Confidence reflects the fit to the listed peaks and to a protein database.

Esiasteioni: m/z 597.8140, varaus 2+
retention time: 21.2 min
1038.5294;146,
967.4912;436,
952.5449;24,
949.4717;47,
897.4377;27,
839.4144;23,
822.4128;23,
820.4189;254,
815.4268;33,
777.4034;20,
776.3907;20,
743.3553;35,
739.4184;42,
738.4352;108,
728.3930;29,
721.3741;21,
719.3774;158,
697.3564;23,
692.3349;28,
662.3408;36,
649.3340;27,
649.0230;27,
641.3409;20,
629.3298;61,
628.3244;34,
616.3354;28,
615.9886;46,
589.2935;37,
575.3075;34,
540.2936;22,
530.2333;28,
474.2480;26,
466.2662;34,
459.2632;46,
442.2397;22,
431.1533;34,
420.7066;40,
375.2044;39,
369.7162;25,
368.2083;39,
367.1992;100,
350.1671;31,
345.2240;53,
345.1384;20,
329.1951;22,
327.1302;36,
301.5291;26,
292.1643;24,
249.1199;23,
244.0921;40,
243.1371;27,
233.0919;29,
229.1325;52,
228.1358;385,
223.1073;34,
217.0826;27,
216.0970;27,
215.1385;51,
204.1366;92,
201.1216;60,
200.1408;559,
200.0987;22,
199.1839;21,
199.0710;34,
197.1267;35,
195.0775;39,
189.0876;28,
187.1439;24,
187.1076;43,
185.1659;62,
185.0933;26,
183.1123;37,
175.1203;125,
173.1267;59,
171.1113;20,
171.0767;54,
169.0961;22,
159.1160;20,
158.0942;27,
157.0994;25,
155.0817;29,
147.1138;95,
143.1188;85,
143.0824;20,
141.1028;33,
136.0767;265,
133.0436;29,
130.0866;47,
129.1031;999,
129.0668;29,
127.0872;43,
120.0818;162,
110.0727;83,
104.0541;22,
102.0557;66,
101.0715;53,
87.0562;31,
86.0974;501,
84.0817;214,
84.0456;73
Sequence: (cam)-VAFTGSTEIGR
Certainty: 80%
Neutral mass: 1193.613 Da
What each peak is: 129.10 [a1+], 200.14 [a2+], 86.10 [L/I immonium], 967.49 [y9+], 228.14 [b2+], 820.42 [y8+], 120.08 [F immonium], 719.38 [y7+], 1038.53 [y10+], 175.12 [y1+], 84.05 [E-H2O immonium], 102.06 [E immonium], 171.08 [internal-ST-H2O], 345.22 [y3+], 215.14 [internal-EI-CO], 949.47 [y9-H2O+], 375.20 [b3+], 589.29 [parent-NH3++], 662.34 [y6+], 575.31 [y5+], 189.09 [internal-ST], 243.14 [internal-EI], 158.09 [y1-NH3+], 157.10 [b1+]

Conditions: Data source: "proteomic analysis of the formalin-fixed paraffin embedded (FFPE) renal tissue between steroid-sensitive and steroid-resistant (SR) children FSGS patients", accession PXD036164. The sample was prepared from Homo sapiens. FFPE sections deparaffinized (xylene, ethanol series), lysed/reduced/alkylated at 99°C, trypsin digested, C18 desalted; EASY-nLC 1200 C18 75 min gradient on Q Exactive HF-X, DDA, HCD. Sample conditions: material: kidney biopsy, formalin-fixed paraffin-embedded; clinical group: focal segmental glomerulosclerosis (children). Proteins were digested with trypsin. Ions fragmented via HCD.